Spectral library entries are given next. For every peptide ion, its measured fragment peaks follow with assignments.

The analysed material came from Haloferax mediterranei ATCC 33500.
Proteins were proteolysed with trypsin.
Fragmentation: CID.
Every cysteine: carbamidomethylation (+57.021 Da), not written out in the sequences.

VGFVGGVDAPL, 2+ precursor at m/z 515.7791
70.064 51 imm(P)
72.079 6 imm(V)
84.046 6
86.095 8 imm(L/I)
87.098 9
88.037 6
120.079 21 imm(F)
132.099 9 y1
175.093 6
194.060 6
215.102 18 int. VD
229.154 100 y2
268.159 8
285.190 8
298.221 10
301.113 6
303.200 7
304.163 18 b3
366.176 11
400.183 6
401.707 6
403.234 6 b4
409.527 8
415.213 8 y4
453.098 5
464.803 10
480.848 7
481.209 8
482.233 8
506.696 7
570.317 6
571.323 7
584.210 6
599.262 6
611.755 10
618.325 6
703.335 11
731.367 12 b8
731.639 6
802.410 23 b9
Certainty: 0.90

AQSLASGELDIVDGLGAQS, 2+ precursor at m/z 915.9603
84.044 21 imm(E-H2O)
86.096 49 imm(L/I)
100.875 25
101.070 52 imm(Q)
129.063 63
199.070 21
200.105 42 b2
201.104 31
216.095 51 y2-H2O
217.080 100 y2-NH3
229.133 33
234.109 94 y2
257.125 58 int. GAQ
269.121 26 b3-H2O
271.171 21
287.130 44 b3
345.137 22 y4-NH3
372.215 21
382.209 23 b4-H2O
400.222 30 b4
408.231 26
427.225 21
510.266 20
532.270 46 y6
540.272 21 b6-H2O
542.254 22
592.820 25
629.284 20 y7-H2O
647.294 31 y7
746.366 27 y8
749.396 20
755.360 30
763.896 20
799.408 21
857.449 22 b9
863.812 25
867.367 100
894.466 25
1071.544 21
1469.722 30 b15
Certainty: 0.99